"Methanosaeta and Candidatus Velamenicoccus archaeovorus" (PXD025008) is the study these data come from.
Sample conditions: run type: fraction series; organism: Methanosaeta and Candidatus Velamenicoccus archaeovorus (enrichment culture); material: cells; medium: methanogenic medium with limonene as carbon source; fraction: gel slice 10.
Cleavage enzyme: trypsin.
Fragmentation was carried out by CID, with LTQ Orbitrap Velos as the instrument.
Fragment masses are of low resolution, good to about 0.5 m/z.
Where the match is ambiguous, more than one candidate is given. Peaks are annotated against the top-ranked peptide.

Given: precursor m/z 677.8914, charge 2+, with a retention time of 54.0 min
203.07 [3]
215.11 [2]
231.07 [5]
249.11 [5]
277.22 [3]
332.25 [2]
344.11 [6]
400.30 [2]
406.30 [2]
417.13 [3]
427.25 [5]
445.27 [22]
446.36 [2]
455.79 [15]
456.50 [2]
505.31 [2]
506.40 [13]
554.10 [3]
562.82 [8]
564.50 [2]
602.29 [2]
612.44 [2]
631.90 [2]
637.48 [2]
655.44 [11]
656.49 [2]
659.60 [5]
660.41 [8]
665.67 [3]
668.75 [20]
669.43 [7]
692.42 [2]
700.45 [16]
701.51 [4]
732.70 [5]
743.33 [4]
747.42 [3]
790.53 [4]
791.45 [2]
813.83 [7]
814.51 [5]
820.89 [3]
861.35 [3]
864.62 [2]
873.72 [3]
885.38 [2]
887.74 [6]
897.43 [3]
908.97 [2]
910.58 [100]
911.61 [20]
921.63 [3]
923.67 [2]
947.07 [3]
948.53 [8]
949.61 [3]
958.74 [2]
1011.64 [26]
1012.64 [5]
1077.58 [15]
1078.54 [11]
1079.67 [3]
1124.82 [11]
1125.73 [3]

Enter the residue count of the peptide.
12 residues long.

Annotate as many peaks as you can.
mz,ion
700.45,y6
910.58,y8
455.79,y8++
1011.64,y9
506.40,y9++
1124.82,y10
562.82,y10++
231.07,b2
344.11,b3
445.27,b4
655.44,b6
427.25,b4-H2O
637.48,b6-H2O
203.07,a2
668.75,p-H2O++
446.36,b4 M+1
656.49,b6 M+1
701.51,y6 M+1
911.61,y8 M+1
1012.64,y9 M+1
1125.73,y10 M+1

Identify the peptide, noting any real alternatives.
MVITPIPDTVIR
Estimated probability: 99%

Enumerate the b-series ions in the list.
b2, b3, b4 and b6.

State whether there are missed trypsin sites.
Zero missed sites.